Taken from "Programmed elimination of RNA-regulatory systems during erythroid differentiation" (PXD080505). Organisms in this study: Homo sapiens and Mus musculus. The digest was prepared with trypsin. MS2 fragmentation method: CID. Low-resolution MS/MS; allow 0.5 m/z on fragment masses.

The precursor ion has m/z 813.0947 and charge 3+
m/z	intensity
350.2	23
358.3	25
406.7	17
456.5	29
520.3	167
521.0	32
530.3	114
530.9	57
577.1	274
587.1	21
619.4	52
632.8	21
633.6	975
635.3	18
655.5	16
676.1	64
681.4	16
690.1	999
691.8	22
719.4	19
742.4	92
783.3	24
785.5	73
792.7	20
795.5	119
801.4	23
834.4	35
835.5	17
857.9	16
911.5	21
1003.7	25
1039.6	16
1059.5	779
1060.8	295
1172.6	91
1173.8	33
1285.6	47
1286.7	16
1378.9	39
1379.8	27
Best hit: (tmt)-DC(cam)HGLVQILIPQDESAASVR - confident
Modifications: a TMT 6/10/11-plex tag on the N-terminus and carbamidomethylation on C2; Mass error: -0.5 ppm; Intensity explained: 79%; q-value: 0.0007; Source protein: Aspartate--tRNA ligase, mitochondrial (Dars2, Q8BIP0); Protein positions: 84-103; Measured neutral mass: 2436.262 Da; Order not shown by the fragments: D1-G4, L5-V6, P11-Q12, E14-A16, A17-R20
Fragment annotation: y7 (719.4); y8 (834.4); y10 (1059.5); y10++ (530.3); y11 (1172.6); y11++ (587.1); y12 (1285.6); b4++ (350.2); b6 (911.5); b6++ (456.5); b7 (1039.6); b7++ (520.3); b8++ (577.1); b9++ (633.6); b10 (1378.9); b10++ (690.1); b16++ (1003.7); y8 isotope (835.5); y11 isotope (1173.8); y12 isotope (1286.7); b10 isotope (1379.8)